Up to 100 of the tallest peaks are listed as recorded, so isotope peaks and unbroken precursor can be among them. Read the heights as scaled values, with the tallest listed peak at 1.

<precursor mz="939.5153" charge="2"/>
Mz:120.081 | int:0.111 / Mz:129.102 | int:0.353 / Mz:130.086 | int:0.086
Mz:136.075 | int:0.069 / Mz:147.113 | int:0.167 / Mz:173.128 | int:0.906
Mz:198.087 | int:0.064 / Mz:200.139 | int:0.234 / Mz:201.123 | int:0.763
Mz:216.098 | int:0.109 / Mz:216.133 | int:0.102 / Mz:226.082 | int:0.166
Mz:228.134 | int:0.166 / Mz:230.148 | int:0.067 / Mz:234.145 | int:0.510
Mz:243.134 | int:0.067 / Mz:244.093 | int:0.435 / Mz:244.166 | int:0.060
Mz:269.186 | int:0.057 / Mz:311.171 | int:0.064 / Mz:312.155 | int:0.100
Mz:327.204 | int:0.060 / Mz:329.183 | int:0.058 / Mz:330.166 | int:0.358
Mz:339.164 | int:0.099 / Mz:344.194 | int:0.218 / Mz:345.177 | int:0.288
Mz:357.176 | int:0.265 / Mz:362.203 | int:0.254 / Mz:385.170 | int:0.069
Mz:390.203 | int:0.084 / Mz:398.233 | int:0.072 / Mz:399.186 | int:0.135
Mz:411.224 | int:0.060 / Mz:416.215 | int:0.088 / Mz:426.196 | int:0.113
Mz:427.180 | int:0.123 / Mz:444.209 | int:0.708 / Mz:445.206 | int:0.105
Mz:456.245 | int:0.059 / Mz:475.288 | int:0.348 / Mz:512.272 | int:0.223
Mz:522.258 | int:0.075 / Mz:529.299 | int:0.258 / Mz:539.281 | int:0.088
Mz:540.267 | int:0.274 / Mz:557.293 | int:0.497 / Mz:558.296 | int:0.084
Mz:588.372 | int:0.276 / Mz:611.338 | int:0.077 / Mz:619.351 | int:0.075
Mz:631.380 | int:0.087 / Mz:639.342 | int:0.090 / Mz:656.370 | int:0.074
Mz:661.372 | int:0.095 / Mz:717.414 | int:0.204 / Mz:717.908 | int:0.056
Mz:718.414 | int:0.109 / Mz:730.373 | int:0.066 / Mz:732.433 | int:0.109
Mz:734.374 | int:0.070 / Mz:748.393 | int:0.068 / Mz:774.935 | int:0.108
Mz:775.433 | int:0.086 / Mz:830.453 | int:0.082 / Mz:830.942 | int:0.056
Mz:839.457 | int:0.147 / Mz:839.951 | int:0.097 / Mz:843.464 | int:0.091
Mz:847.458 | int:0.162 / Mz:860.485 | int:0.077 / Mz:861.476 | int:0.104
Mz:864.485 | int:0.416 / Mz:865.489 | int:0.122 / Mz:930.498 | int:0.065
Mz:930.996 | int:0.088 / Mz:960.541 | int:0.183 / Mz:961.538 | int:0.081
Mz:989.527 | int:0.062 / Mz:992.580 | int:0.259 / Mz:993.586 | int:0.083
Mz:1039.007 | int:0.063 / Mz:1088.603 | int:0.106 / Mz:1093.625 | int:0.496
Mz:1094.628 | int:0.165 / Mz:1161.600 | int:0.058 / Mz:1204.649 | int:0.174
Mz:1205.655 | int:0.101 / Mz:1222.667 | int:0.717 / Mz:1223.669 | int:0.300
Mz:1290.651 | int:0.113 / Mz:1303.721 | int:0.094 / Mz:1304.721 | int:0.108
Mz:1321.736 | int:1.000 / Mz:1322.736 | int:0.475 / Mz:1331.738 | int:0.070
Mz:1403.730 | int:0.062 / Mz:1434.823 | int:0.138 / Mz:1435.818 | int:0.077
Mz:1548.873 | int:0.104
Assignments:
  120.081 immonium F
  129.102 y1-H2O
  130.086 y1-NH3
  147.113 y1
  173.128 a2
  198.087 int. QS-H2O
  200.139 int. NI-CO
  201.123 b2
  216.098 int. QS
  216.133 y2-H2O
  226.082 int. EN-H2O
  228.134 int. NI
  230.148 int. TK
  234.145 y2
  243.134 int. LE
  244.093 int. EN
  311.171 int. LQS-H2O
  312.155 b3-H2O
  327.204 int. NIV
  329.183 int. LQS
  330.166 b3
  339.164 int. LEN-H2O
  344.194 y3-H2O
  345.177 y3-NH3
  357.176 int. LEN
  362.203 y3
  390.203 int. FEL
  416.215 a4
  426.196 b4-H2O
  427.180 b4-NH3
  444.209 b4
  456.245 int. ENIV
  475.288 y4
  529.299 a5
  539.281 b5-H2O
  540.267 b5-NH3
  557.293 b5
  558.296 b5 isotope
  588.372 y5
  661.372 y11++
  717.414 y6
  718.414 y6 isotope
  774.935 y13++
  775.433 y13++ isotope
  830.453 y14-H2O++
  830.942 y14-NH3++
  839.457 y14++
  839.951 y14++ isotope
  847.458 y7-NH3
  864.485 y7
  865.489 y7 isotope
  930.996 p-NH3++
  992.580 y8
  993.586 y8 isotope
  1093.625 y9
  1094.628 y9 isotope
  1204.649 y10-H2O
  1205.655 y10-H2O isotope
  1222.667 y10
  1223.669 y10 isotope
  1290.651 b11
  1303.721 y11-H2O
  1304.721 y11-H2O isotope
  1321.736 y11
  1322.736 y11 isotope
  1403.730 b12
  1434.823 y12
  1435.818 y12 isotope
  1548.873 y13
Best candidate: SLENIVETKFELLQSK (prob. 0.99)
Theoretical neutral mass: 1877.0146 Da; Share of listed intensity explained: 85%; Cleavages seen: 14 of 15; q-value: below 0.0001; Residues whose order the peaks leave open: S1-L2

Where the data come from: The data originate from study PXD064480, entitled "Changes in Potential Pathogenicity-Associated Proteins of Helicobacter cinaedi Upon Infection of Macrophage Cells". Species of origin: Helicobacter cinaedi CCUG 18818 = ATCC BAA-847. The peptides come from proteins digested with trypsin. The data come from Q Exactive HF.